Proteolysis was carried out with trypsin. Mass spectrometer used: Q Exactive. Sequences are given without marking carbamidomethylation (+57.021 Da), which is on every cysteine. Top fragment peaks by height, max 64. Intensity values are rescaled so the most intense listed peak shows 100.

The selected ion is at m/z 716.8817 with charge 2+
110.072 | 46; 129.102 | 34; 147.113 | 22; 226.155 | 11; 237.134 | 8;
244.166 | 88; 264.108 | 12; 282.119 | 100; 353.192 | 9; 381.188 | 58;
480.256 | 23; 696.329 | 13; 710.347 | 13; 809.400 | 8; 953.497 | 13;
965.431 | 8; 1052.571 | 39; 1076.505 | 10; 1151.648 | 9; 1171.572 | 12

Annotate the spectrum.
y1 +K 147.113, y2 +P 244.166, y8 953.497, y9 +V 1052.571, y10 +V 1151.648, b3 +SGH 282.119, b4 +V 381.188, b5 +V 480.256, b7 +SE 696.329, b10 +DHK 1076.505, y1-H2O 129.102, y2-H2O 226.155, b3-H2O 264.108, b11-H2O 1171.572, a4 353.192, HV internal 237.134, immonium H 110.072

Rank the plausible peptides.
SGHVVSEDHKLPK, probability 0.99

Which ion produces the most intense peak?
The annotation at m/z 282.119 is b3, which stands for the first 3 residues (SGH), charge 1+.

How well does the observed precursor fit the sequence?
Referenced to the computed m/z of 716.8808, the error is +1.3 ppm.

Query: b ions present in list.
b3, b4, b5, b7 and b10.